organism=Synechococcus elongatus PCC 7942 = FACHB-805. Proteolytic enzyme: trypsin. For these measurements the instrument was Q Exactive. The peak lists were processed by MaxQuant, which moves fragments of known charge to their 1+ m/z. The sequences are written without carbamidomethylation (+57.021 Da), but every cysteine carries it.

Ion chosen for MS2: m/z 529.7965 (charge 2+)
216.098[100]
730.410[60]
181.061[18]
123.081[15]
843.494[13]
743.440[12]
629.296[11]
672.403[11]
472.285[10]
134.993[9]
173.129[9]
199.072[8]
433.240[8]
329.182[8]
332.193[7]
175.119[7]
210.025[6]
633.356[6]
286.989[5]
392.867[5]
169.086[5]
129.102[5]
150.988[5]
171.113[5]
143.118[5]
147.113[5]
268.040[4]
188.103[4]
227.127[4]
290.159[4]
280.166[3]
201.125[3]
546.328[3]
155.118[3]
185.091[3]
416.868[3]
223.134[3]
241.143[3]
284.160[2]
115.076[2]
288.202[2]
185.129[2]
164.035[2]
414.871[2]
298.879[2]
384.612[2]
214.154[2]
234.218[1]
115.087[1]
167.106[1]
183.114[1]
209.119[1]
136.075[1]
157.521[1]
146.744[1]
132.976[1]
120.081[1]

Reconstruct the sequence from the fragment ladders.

With m/z 529.7965 and charge 2+, the precursor has a neutral mass of 1057.578 Da.

Starting from water plus a proton (19.018), the y series reads from the C-terminus:
y1 147.113: +128.095 = K
y3 332.193: +185.080 = possibly A + N, or G + Q (order not shown)
y4 433.240: +101.047 = T
y5 546.328: +113.088 = L/I
y6 633.356: +87.028 = S
y7 730.410: +97.054 = P
y8 843.494: +113.084 = L/I
Remainder from the last y ion to MH+: 215.09 = possibly N + T, or Q + S (order not shown)

The b series goes from the N-terminus, and its starting value is a proton (1.007):
b2 216.098: +215.091 = possibly N + T, or Q + S (order not shown)
b3 329.182: +113.084 = L/I

That gives [gap 215.091]LPSLT[gap 185.080]K; these steps do not settle the rest. Any L could be I.

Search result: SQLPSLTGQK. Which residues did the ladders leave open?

SQ accounts for the 215.091 gap (calc. 215.091).
GQ accounts for the 185.080 gap (calc. 185.080).
The whole peptide comes to 1057.577 Da, against 1057.578 measured.

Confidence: 99%
Identified fragments: 147.113 y(1), 332.193 y(3), 433.240 y(4), 546.328 y(5), 633.356 y(6), 730.410 y(7), 843.494 y(8), 216.098 b(2), 329.182 b(3), 129.102 y(1)-H2O, 199.072 b(2)-NH3, 188.103 a(2), 173.129 internal-SL-CO, 183.114 internal-SL-H2O, 185.091 internal-PS, 201.125 internal-SL